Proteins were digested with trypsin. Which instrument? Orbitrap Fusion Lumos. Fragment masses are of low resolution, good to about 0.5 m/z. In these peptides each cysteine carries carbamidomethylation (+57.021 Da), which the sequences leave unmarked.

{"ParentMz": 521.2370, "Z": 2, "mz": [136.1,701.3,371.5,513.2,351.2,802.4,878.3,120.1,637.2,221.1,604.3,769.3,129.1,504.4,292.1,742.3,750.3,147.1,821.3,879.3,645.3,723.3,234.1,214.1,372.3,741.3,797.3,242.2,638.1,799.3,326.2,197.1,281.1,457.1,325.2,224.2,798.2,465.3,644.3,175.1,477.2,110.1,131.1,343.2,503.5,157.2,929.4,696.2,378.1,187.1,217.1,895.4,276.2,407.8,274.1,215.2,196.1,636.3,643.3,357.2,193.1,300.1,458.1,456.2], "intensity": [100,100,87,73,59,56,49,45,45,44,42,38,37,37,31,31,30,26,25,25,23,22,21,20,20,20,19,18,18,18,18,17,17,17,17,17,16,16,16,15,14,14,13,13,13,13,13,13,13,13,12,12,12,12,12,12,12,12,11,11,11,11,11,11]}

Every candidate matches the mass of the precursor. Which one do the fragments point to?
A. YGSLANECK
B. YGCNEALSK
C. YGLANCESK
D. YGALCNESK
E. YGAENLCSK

It is D, YGALCNESK. Matched b and y ions per candidate: 5 for A, 7 for B, 7 for C, 10 for D and 8 for E.

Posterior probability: 99%
Identified fragments:
y1-H2O 129.1
y1 147.1
a2 193.1
y2-NH3 217.1
b2 221.1
y2 234.1
b3-H2O 274.1
b3 292.1
y4 477.2
p-NH3++ 513.2
y5 637.2
y5 M+1 638.1
y6 750.3
y7 821.3
y8 878.3
y8 M+1 879.3
b8 895.4